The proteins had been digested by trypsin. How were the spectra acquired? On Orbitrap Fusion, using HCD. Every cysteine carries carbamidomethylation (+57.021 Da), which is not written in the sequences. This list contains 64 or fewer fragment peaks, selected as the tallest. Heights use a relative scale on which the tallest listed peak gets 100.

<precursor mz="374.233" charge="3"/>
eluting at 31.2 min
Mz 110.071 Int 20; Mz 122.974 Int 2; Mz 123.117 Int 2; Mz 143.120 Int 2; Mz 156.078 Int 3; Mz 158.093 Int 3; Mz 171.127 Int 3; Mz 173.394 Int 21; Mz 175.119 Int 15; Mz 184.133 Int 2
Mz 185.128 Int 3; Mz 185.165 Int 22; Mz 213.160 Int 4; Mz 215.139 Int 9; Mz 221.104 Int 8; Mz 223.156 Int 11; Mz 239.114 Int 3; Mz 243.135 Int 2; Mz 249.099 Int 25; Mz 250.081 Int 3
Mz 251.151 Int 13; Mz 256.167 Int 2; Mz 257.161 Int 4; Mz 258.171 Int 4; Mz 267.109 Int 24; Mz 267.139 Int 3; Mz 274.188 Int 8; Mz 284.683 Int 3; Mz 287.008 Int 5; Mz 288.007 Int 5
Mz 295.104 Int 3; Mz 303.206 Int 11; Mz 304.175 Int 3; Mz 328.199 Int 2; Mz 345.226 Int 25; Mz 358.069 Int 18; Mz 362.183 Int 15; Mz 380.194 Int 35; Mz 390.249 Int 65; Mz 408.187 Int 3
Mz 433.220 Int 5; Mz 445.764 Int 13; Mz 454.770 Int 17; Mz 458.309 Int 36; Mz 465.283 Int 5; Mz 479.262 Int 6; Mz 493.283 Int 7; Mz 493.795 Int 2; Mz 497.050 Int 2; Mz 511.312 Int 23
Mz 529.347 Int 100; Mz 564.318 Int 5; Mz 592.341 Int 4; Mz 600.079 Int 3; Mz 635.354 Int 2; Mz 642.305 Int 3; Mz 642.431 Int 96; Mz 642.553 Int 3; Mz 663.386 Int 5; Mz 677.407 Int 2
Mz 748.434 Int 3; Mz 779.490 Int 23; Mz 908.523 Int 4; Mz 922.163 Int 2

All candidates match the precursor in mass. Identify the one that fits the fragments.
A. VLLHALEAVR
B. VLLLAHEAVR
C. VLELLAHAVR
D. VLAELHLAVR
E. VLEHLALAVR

VLEHLALAVR (E). Matched b and y ions stand at 7 for A, 7 for B, 9 for C, 9 for D and 14 for E.

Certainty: 99%
Marked peaks: 175.12 = y1 | 274.19 = y2 | 345.23 = y3 | 458.31 = y4 | 529.35 = y5 | 642.43 = y6 | 779.49 = y7 | 390.25 = y7²⁺ | 454.77 = y8²⁺ | 511.31 = y9²⁺ | 213.16 = b2 | 479.26 = b4 | 592.34 = b5 | 663.39 = b6 | 158.09 = y1-NH3 | 257.16 = y2-NH3 | 328.20 = y3-NH3 | 445.76 = y8-H2O²⁺ | 185.17 = a2 | 185.13 = internal LA | 215.14 = internal LE-CO | 223.16 = internal HL-CO | 239.11 = internal EH-CO | 243.14 = internal LE | 249.10 = internal EH-H2O | 251.15 = internal HL | 256.17 = internal ALA | 267.11 = internal EH | 362.18 = internal LEH-H2O | 380.19 = internal LEH | 110.07 = immonium H